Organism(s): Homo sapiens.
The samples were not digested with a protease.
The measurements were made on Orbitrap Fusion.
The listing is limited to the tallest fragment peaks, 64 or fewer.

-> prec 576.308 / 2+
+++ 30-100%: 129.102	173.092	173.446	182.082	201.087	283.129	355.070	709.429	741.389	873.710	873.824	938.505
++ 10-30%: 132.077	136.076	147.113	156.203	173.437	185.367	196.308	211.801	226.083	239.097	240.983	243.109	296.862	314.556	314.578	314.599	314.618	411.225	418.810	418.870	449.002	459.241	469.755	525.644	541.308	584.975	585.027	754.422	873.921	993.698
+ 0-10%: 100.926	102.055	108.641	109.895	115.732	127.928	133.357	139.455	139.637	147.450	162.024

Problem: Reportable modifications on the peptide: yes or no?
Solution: No reportable modification.

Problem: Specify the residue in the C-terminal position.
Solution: Tyrosine (Y)

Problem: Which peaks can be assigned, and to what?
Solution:
182.082	y1
283.129	y2
411.225	y3
709.429	y6
201.087	b2
741.389	b7
173.092	a2
102.055	imm E
136.076	imm Y

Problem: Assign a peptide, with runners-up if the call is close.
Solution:
1. AENQGKIKTY: 0.99

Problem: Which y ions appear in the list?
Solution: y1, y2, y3 and y6.

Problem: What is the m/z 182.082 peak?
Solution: That peak, m/z 182.082, is y1: the last residue (Y), charge 1+.